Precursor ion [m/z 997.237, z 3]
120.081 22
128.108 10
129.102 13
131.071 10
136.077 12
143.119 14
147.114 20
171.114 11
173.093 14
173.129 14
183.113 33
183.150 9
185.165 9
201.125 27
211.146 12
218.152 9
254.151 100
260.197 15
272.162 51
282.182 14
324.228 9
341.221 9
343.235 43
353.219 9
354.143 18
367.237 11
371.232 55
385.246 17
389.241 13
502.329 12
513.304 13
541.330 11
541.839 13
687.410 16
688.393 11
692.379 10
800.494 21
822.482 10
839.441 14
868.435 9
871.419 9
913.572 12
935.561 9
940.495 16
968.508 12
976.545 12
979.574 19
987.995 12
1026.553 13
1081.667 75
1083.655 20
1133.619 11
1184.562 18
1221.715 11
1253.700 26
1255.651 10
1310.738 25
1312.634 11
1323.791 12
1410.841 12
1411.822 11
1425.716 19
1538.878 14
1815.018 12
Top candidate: VTAVIGAIVDVHFEQSELPAILNALEIK
How sure: probable, 90%
Next best: nothing close
Explained intensity: 65%; Protein: ATP synthase subunit beta, mitochondrial (ATP2, P00830); Location: 46-73; Organism: Saccharomyces cerevisiae; Order not shown by the fragments: V1-T2, A7-V11, F13-E14, E17-L18, P19-A20, N23-A24
Peak annotations:
ion	m/z
F immonium	120.081
y1-H2O	129.102
int(AV-CO)	143.119
y1	147.114
int(AV)	171.114
int(TA)	173.093
a2	173.129
b2-H2O	183.113
int(LP-CO)	183.150
b2	201.125
int(LP)	211.146
b3-H2O	254.151
y2	260.197
b3	272.162
int(LPA)	282.182
int(ILN)	341.221
a4	343.235
b4-H2O	353.219
b4	371.232
int(TAVI)	385.246
y3	389.241
y4	502.329
b6	541.330
y6	687.410
y7	800.494
y8	913.572
y17^2+	976.545
y10	1081.667
y23^2+	1253.700
y12	1323.791
y13	1410.841
y14	1538.878
y16	1815.018

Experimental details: Derived from Saccharomyces cerevisiae. Digestion: trypsin. Peptide fragmentation: HCD.